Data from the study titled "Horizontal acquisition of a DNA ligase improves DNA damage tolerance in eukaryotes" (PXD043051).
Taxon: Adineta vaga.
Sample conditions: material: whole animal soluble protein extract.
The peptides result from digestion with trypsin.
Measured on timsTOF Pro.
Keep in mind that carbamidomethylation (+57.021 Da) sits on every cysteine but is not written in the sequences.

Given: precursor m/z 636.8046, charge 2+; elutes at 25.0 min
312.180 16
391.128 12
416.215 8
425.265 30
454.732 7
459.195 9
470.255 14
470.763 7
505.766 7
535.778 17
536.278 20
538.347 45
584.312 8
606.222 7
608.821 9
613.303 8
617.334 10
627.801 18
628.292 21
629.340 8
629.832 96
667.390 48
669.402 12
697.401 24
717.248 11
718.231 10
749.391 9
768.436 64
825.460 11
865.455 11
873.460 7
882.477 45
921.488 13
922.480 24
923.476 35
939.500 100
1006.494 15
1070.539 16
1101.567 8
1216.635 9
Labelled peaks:
ion	m/z
y2	312.180
y3	425.265
y4	538.347
y5	667.390
y6	768.436
y7	882.477
y8	939.500
y8²⁺	470.255
y9	1070.539
y9²⁺	535.778
b4	391.128
b6	606.222
y7-NH3	865.455
y8-H2O	921.488
y8-NH3	922.480
b7-H2O	717.248
b7-NH3	718.231
parent-H2O²⁺	627.801
parent-NH3²⁺	628.292
y9²⁺ 13C	536.278
Top hit: DSMGNTEIIHR 0.99
Molecular formula: C51H85N17O19S
Intensity explained: 64%
Cleavages seen: 8 of 10
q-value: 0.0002
Order taken from the database: D1-S2, H10-R11